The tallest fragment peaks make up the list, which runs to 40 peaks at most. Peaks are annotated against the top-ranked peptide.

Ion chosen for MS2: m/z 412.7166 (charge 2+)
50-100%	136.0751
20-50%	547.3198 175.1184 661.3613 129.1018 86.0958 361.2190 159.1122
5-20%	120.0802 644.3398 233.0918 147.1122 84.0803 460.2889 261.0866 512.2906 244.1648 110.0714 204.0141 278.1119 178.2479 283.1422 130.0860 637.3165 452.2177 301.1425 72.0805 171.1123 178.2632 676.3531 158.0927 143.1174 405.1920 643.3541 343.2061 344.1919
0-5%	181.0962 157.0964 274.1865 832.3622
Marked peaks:
72.0805  imm. V
136.0751  imm. Y
158.0927  y1-NH3
175.1184  y1
261.0866  b2-NH3
274.1865  y2
278.1119  b2
343.2061  y3-H2O
344.1919  y3-NH3
361.2190  y3
460.2889  y4
547.3198  y5
643.3541  y6-H2O
644.3398  y6-NH3
661.3613  y6
Best candidate: YNSVSVR
Confidence: high
PTMs: none; Formula: C35H57N11O12; Theoretical neutral mass: 823.4188 Da; Precursor mass error: -0.2 ppm; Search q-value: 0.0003; Precursor neutral mass: 823.419 Da

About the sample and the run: Sample conditions: organism: Saccharomyces cerevisiae. The digestion used trypsin. Precursors were fragmented using HCD.